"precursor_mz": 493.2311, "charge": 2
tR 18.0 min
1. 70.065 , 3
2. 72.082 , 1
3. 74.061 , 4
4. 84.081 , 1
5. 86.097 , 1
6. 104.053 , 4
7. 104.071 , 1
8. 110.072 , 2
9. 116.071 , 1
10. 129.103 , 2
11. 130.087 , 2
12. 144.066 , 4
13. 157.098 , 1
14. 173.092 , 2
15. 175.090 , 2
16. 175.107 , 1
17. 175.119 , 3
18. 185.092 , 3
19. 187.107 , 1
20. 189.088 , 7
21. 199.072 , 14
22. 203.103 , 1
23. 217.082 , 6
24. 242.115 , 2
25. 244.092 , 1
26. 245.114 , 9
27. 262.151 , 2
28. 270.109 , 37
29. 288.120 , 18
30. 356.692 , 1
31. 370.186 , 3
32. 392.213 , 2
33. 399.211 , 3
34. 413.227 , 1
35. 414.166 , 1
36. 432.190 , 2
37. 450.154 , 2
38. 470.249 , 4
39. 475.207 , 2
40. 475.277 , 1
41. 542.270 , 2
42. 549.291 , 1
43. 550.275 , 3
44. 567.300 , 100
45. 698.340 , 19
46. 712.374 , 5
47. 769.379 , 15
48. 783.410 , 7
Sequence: DTAMPAHSR, very high, 99%
Mods: none; Chemical formula: C39H64N14O14S; Precursor mass error: +3.0 ppm; Explained intensity: 79%; Bond coverage: 7 of 8; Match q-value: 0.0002; Protein match: Exonuclease 1 (EXO1, Q9UQ84); Residues: 344-352; Stretches of unproven order: D1-T2
Identified fragments:
567.300 → y5
270.109 → b3-H2O
698.340 → y6
288.120 → b3
769.379 → y7
199.072 → b2-H2O
189.088 → a2
217.082 → b2
104.053 → immonium M
470.249 → y4
74.061 → immonium T
399.211 → y3
550.275 → y5-NH3
175.119 → y1
70.065 → immonium P
110.072 → immonium H
262.151 → y2
173.092 → internal TA
549.291 → y5-H2O

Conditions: Derived from Homo sapiens. Recorded for this sample: extract: MHC class I immunoprecipitated peptides. The peptides were analyzed without enzymatic digestion. Measurements were performed with orbitrap as the instrument.